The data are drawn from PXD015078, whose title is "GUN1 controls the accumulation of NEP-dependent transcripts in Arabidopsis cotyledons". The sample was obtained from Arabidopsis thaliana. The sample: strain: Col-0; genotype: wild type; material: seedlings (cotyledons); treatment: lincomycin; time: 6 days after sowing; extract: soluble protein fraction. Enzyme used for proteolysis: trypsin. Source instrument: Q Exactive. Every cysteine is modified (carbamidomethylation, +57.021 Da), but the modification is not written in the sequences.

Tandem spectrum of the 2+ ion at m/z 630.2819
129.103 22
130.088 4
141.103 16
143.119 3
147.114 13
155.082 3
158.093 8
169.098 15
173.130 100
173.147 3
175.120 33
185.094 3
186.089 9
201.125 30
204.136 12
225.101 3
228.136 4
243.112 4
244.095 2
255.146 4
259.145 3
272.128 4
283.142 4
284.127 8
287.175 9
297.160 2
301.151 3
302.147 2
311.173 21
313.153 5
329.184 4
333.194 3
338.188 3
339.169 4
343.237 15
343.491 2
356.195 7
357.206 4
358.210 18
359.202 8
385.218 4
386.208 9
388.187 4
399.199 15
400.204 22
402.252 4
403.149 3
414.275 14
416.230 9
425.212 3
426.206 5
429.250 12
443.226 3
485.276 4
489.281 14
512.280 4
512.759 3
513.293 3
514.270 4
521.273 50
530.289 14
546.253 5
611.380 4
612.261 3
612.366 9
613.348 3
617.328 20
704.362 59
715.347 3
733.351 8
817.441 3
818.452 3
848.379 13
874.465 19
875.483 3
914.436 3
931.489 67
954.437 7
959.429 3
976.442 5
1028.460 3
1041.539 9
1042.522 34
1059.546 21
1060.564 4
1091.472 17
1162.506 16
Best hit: PADQDEDGVGTR
Match probability: 99%
Mods: none; Precursor mass error: +5.3 ppm; Share of listed intensity explained: 17%; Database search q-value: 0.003; Source protein: Vacuolar-processing enzyme beta-isozyme (bVPE, Q39044); Organism: Arabidopsis thaliana; Precursor neutral mass: 1258.549 Da; Specificity: one end was not made by the enzyme
Peak assignments:
- 141.103: a2
- 158.093: y1-NH3
- 169.098: b2
- 175.120: y1
- 259.145: y2-NH3
- 284.127: b3
- 333.194: y3
- 489.281: y5
- 715.347: y7-H2O
- 733.351: y7
- 848.379: y8
- 976.442: y9
- 1091.472: y10
- 1162.506: y11